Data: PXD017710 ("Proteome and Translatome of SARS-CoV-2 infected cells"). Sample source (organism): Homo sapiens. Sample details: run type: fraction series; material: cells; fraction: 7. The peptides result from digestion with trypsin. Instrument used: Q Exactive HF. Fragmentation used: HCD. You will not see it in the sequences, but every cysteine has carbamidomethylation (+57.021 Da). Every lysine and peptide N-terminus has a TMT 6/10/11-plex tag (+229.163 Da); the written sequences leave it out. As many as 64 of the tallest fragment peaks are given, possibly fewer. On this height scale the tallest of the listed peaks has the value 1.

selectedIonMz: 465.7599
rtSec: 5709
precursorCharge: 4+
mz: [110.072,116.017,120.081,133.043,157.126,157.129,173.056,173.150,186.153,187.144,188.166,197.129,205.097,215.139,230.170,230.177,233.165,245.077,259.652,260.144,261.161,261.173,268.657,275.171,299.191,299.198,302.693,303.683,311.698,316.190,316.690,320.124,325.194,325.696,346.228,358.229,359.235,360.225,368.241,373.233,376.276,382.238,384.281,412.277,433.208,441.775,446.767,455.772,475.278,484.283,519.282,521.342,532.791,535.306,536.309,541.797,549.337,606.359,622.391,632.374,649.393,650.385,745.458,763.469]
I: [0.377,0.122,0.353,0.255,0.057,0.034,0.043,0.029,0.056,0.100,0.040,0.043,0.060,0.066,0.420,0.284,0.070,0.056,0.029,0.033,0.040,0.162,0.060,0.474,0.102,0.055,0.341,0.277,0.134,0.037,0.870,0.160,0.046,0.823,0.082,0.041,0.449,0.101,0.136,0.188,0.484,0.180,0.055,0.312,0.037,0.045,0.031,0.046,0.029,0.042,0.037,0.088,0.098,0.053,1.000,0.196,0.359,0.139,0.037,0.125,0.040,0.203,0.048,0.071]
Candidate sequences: {"S(-18.01)LHTLFGDELCK": 0.90}
Modified residues: dehydration on S1
Theoretical neutral mass: 1859.0017 Da
Explained intensity: 75%
Bonds covered: 11 of 11
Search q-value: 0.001
From protein: Albumin (ALB, P02769)
Organism: Bos taurus
Precursor neutral mass: 1859.010 Da
Labelled peaks: y1 at 376.28 | y2 at 536.31 | y2(2+) at 268.66 | y3 at 649.39 | b1 at 299.19 | b2 at 412.28 | b3 at 549.34 | b3(2+) at 275.17 | b4 at 650.39 | b4(2+) at 325.70 | b5 at 763.47 | b5(2+) at 382.24 | b6(2+) at 455.77 | b7(2+) at 484.28 | b8(2+) at 541.80 | y2-NH3 at 519.28 | y2-NH3(2+) at 260.14 | b4-H2O at 632.37 | b4-H2O(2+) at 316.69 | b5-H2O at 745.46 | b5-H2O(2+) at 373.23 | b6-H2O(2+) at 446.77 | b7-H2O(2+) at 475.28 | b8-H2O(2+) at 532.79 | a2 at 384.28 | a3 at 521.34 | a4 at 622.39 | GD internal at 173.06 | TL-CO internal at 187.14 | TL-H2O internal at 197.13 | FG internal at 205.10 | TL internal at 215.14 | LF-CO internal at 233.17 | DE internal at 245.08 | LF internal at 261.16 | FGD internal at 320.12 | LFGD internal at 433.21 | Imm-H at 110.07 | Imm-F at 120.08 | Imm-C(cam) at 133.04 | intact tag at 230.17